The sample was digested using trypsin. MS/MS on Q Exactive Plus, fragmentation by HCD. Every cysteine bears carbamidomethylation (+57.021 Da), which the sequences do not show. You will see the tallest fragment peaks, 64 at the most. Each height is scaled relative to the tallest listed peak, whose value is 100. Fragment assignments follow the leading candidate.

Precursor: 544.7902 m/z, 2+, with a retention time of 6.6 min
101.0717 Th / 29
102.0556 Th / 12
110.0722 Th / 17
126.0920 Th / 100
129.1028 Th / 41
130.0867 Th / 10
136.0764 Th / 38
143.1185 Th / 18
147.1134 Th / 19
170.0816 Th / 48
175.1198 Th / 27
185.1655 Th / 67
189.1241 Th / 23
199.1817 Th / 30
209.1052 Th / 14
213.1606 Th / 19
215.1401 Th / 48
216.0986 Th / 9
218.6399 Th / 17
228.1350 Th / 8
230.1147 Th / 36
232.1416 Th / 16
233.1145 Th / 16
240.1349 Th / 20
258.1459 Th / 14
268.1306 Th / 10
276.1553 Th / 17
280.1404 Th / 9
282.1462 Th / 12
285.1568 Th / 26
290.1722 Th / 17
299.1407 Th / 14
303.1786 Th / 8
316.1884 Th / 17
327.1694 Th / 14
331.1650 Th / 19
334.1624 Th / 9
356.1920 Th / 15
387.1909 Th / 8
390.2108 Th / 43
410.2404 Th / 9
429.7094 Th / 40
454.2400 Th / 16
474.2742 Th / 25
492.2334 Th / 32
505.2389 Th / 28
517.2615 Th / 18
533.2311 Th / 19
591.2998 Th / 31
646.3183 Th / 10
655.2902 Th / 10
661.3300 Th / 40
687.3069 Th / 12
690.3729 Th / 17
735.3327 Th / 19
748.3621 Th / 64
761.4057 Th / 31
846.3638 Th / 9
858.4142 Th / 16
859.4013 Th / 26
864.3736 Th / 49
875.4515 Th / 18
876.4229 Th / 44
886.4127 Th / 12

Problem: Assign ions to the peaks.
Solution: 101.0717 is Q immonium, 175.1198 is y1, 185.1655 is a2, 213.1606 is b2, 216.0986 is int. SGA, 303.1786 is y3, 331.1650 is y7(2+), 390.2108 is y4, 410.2404 is b4-18, 429.7094 is y9-18(2+), 505.2389 is y5, 661.3300 is y7, 748.3621 is y8, 858.4142 is y9-18, 859.4013 is y9-17, 876.4229 is y9

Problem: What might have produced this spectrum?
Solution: LVQSGVDSGAR
Assignment confidence: 0.99
Also possible: nothing close

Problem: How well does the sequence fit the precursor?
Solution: Calculated m/z 544.7884 implies an error of +3.4 ppm.

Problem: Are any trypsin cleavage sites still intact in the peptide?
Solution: No site was missed.

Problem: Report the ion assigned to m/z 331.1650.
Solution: Ion: y7(2+). m/z: 331.1650. Corresponds to the last 7 residues (GVDSGAR), charge 2+.